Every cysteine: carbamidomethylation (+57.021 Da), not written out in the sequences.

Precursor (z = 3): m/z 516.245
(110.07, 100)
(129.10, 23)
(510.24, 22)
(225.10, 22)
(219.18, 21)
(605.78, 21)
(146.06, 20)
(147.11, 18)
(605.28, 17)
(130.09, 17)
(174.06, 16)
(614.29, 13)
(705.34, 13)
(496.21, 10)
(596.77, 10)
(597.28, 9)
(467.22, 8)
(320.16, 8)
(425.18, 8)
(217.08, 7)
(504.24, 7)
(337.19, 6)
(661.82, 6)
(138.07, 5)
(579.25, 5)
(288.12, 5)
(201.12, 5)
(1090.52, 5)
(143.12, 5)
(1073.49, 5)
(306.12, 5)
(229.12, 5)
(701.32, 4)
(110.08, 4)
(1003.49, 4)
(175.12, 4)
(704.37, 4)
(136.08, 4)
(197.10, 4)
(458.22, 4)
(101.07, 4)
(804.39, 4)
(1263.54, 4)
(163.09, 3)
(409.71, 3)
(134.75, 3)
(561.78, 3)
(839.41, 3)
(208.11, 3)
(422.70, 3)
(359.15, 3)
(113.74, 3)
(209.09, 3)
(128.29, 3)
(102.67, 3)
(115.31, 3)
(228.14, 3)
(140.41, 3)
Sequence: HSEAATAQREEW[+3.9949]K - 90%
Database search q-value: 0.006
From protein: Heterogeneous nuclear ribonucleoprotein D0 (HNRNPD, Q14103)
Location: 86-98
Protein's organism: Homo sapiens
Order not shown by the fragments: E3-A4, T6-E11
Fragment matches:
immonium Q	101.07
immonium H	110.07
y1-H2O	129.10
y1-NH3	130.09
y1	147.11
a2	197.10
int SE	217.08
b2	225.10
int SEA	288.12
y2-NH3	320.16
y2	337.19
int SEAA	359.15
b4	425.18
y7-NH3²⁺	467.22
b5	496.21
parent-H2O³⁺	510.24
y9²⁺	561.78
b6-H2O	579.25
b11-H2O²⁺	596.77
b11²⁺	605.78
y11²⁺	661.82
y12²⁺	705.34

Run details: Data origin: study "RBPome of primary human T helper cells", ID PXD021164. Origin (species): Homo sapiens. Sample conditions: material: induced regulatory CD4+ T cells; treatment: UV crosslinking; extract: oligo-dT RNA interactome capture eluate, RNase treated. The sample was digested using trypsin. Acquired on Q Exactive HF with HCD.